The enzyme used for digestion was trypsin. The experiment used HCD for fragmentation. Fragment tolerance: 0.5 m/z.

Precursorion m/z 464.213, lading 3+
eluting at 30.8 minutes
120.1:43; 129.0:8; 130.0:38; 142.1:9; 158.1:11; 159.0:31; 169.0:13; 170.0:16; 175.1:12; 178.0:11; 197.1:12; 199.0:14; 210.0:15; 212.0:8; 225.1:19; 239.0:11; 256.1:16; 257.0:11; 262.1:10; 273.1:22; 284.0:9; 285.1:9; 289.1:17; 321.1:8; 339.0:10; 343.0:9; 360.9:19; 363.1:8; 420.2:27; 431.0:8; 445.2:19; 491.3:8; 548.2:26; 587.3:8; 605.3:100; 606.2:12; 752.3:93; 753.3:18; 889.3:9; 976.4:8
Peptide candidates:
1) NWNSHFGGAGTSR (0.99)
Modifications: none; Intensity explained: 63%; Bonds covered: 10 of 12; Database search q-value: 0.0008
Fragment assignments: {"imm F": 120.1, "y1-NH3": 158.1, "imm W": 159.0, "y1": 175.1, "y2": 262.1, "a2": 273.1, "b2-NH3": 284.0, "y3": 363.1, "y4": 420.2, "y9++": 445.2, "y5": 491.3, "y6": 548.2, "y7-H2O": 587.3, "y7": 605.3, "y7 isotope": 606.2, "y8": 752.3, "y8 isotope": 753.3, "y9": 889.3, "y10": 976.4}